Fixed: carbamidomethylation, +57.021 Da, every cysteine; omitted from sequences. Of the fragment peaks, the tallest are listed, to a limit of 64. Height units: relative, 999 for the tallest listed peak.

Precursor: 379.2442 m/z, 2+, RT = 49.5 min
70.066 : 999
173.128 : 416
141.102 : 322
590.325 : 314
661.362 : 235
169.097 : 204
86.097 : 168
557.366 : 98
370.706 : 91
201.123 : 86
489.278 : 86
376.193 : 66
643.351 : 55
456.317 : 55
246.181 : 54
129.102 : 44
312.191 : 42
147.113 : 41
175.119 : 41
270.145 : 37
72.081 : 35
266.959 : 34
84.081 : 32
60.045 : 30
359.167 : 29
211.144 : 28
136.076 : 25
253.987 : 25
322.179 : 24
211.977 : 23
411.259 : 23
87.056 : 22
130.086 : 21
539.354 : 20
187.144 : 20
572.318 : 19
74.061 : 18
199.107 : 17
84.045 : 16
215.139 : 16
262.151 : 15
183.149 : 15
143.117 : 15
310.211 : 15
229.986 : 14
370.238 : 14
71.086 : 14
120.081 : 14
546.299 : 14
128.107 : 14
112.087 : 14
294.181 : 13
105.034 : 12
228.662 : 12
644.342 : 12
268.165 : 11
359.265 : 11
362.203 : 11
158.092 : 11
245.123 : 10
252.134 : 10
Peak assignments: y1 (147.113); y2 (246.181); y3 (359.265); y4 (456.317); y4 2+ (228.662); y5 (557.366); b2 (201.123); y1-H2O (129.102); y1-NH3 (130.086); y5-H2O (539.354); a1 (60.045); a2 (173.128); parent-H2O 2+ (370.238); internal-PI-CO (183.149); internal-IT-CO (187.144); internal-TP (199.107); internal-PI (211.144); internal-IT (215.139); internal-ITP-H2O (294.181); internal-PIV (310.211); internal-ITP (312.191); internal-TPIV (411.259); immonium P (70.066); immonium V (72.081); immonium T (74.061); immonium K-NH3 (84.081); immonium L/I (86.097)
Peptide: SITPIVK (confidence 0.99)
Explained intensity: 56% | Taxon: Drosophila melanogaster | Observed mass: 756.474 Da | Order taken from the database: S1-I2

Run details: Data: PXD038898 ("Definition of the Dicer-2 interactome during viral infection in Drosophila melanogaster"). Sample organism: Drosophila melanogaster. Whole flies lysed, anti-GFP immunoprecipitation (uMACS), methanol/ammonium acetate precipitation, reduction-alkylation, trypsin digestion; nanoLC C18 reversed-phase, Q Exactive Plus, positive mode DDA, HCD; spectral counting. Recorded for this sample: material: whole adult flies; extract: anti-GFP immunoprecipitate. Digest: trypsin.